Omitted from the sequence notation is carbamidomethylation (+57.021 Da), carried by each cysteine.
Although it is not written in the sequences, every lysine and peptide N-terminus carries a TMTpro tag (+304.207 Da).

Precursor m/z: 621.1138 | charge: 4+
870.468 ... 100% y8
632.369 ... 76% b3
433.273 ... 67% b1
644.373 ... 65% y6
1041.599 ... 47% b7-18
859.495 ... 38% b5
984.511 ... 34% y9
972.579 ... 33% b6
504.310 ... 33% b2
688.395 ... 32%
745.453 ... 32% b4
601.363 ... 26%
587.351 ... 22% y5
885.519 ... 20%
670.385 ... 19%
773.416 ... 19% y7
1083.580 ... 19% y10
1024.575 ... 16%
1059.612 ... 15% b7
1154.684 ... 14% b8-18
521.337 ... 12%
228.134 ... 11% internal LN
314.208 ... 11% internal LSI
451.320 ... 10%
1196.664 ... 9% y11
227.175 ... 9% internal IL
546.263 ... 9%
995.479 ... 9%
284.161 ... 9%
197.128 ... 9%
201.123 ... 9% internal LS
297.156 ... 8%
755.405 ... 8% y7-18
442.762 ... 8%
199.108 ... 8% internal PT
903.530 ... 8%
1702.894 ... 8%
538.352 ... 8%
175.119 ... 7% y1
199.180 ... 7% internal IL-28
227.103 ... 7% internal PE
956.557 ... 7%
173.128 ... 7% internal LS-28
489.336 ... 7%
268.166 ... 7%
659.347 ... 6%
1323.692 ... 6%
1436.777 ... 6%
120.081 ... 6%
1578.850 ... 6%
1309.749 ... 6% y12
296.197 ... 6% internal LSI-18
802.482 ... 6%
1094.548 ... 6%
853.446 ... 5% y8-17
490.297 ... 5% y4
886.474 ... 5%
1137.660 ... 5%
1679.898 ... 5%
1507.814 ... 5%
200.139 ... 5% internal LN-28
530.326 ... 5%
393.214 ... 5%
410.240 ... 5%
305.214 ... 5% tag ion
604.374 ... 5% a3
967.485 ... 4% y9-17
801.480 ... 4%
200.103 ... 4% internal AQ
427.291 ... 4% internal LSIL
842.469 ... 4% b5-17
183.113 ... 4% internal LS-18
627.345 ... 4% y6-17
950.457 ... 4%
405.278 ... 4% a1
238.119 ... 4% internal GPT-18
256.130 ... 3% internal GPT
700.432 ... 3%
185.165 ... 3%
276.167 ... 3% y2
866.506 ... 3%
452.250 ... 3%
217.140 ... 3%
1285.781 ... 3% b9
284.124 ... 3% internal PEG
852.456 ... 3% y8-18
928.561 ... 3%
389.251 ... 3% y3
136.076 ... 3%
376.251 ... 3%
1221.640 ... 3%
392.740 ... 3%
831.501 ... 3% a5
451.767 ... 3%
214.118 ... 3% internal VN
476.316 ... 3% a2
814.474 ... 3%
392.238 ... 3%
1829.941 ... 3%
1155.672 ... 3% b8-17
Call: QAQLNLSILLVNPEGPTLTR
Estimated probability: 0.99
Modifications: only the fixed ones
Calculated mass: 2480.4287 Da
Bond coverage: 19 of 19
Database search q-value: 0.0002
From protein: Fatty acid synthase (Fasn, P12785)
Location: 2208-2227
Taxon: Rattus norvegicus
Precursor neutral mass: 2480.426 Da
Stretches of unproven order: none

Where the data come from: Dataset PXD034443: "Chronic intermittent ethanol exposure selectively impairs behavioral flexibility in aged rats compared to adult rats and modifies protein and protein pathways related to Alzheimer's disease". The sample was taken from Rattus norvegicus. Sample details: material: hippocampus; time: young adult (8 weeks old at start); tmt mix: ethanol gavage and water gavage rats; fraction: 14. The proteins underwent trypsin digestion. The peptides were measured on Q Exactive HF.